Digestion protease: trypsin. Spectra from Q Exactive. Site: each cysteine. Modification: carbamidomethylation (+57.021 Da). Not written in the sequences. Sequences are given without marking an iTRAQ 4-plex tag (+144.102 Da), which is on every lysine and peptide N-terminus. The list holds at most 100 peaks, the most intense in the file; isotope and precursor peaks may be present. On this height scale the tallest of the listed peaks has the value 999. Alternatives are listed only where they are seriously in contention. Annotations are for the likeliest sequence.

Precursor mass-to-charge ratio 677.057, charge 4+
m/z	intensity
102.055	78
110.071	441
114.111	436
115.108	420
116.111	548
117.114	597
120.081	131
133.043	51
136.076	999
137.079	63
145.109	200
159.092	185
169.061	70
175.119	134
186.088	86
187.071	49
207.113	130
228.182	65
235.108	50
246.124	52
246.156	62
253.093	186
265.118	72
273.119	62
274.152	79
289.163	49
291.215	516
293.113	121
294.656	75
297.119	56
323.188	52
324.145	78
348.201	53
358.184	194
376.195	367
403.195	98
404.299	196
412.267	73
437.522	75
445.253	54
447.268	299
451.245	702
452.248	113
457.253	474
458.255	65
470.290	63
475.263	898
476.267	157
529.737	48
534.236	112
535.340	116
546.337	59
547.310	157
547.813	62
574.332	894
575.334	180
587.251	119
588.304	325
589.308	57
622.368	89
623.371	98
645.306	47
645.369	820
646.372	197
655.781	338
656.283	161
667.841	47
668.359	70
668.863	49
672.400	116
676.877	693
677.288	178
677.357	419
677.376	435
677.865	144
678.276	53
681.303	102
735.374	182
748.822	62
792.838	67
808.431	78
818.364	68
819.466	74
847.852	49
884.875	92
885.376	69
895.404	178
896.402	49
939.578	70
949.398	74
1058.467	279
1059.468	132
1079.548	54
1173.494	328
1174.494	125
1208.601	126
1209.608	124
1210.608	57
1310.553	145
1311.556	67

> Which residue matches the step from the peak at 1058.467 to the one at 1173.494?
The spacing comes out at 115.027. That corresponds to aspartate (D), residue mass 115.027.

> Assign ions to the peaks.
291.22 y1 +K, 451.25 y2 +C, 588.30 y3 +H, 294.66 y3^2, 735.37 y4 +F, 895.40 y5 +C, 1058.47 y6 +Y, 529.74 y6^2, 1173.49 y7 +D, 587.25 y7^2, 1310.55 y8 +H, 655.78 y8^2, 437.52 y8^3, 748.82 y9^2 +W, 884.88 y12^2 +GQS, 949.40 y13^2 +E, 289.16 b2 +GS, 376.20 b3 +S, 475.26 b4 +V, 574.33 b5 +V, 645.37 b6 +A, 808.43 b7 +Y, 847.85 y11-NH3^2, 358.18 b3-H2O, 457.25 b4-H2O, 348.20 a3, 447.27 a4, 546.34 a5, 169.06 int EG-H2O, 186.09 int GQ, 187.07 int EG, 207.11 int AY-CO, 235.11 int AY, 253.09 int HD, 265.12 int YE-CO, 273.12 int GQS, 293.11 int YE, 324.15 int WH, 102.06 immonium E, 110.07 immonium H, 120.08 immonium F, 133.04 immonium C(cam), 136.08 immonium Y, 159.09 immonium W, 145.11 whole tag, 114.11 reporter, 115.11 reporter, 116.11 reporter, 117.11 reporter, 137.08 immonium Y+i, 452.25 y2+i, 458.26 b4-H2O+i, 476.27 b4+i, 575.33 b5+i, 589.31 y3+i, 646.37 b6+i, 656.28 y8^2+i, 885.38 y12^2+i, 896.40 y5+i, 1059.47 y6+i, 1174.49 y7+i, 1311.56 y8+i

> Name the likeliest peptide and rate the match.
GSSVVAYEGQSWHDYCFHCK
Conf.: high, 99%
Competing matches: n/a

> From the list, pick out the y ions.
y1, y2, y3, y4, y5, y6, y7, y8, y9, y12 and y13.